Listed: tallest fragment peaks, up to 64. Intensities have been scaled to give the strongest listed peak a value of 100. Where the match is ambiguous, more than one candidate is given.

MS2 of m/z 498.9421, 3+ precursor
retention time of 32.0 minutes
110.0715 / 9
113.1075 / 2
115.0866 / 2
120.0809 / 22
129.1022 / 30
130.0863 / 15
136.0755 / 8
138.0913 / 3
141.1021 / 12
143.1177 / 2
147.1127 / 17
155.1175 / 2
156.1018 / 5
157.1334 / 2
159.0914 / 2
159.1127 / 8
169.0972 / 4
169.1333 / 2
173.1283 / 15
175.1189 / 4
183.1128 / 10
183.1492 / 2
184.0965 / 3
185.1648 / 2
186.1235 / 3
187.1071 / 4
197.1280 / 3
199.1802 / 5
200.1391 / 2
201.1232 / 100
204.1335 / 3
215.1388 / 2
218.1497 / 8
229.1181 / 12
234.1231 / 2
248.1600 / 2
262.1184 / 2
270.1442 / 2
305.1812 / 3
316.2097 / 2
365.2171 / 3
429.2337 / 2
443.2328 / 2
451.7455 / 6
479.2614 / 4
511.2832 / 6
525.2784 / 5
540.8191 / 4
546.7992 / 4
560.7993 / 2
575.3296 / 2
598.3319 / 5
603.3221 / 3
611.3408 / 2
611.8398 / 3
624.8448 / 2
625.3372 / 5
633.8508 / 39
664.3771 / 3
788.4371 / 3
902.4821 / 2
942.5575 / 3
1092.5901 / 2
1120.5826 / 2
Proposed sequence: DLADRFIK(+57.02)NFAK [0.90]
Mods: carbamidomethylation on K8
Chemical formula: C68H107N19O19
Explained intensity: 64%
Backbone bonds with an ion: 8 of 11
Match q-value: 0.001
From protein: Phosphoenolpyruvate carboxykinase (ATP) (pckA, C7GDF5)
Species: Roseburia intestinalis
Neutral mass: 1493.804 Da
Ion assignments:
120.08,Imm-F
129.10,y1-18
130.09,y1-17
147.11,y1
183.11,y3(2+)
200.14,y2-18
201.12,a2
218.15,y2
229.12,b2
234.12,NF-28 internal
262.12,NF internal
365.22,y3
479.26,y4
540.82,y8(2+)
598.33,y9(2+)
624.84,y10-18(2+)
625.34,y10-17(2+)
633.85,y10(2+)
664.38,y5

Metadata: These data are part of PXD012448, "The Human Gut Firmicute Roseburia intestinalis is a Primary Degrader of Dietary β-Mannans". The sample comes from Roseburia intestinalis L1-82. Conditions of this sample: strain: L1-82; genome: PRJNA30005; medium: YCFA with 0.5% glucose; time: mid-exponential phase. The protease here was trypsin. Fragmentation was carried out by HCD, with Q Exactive as the instrument.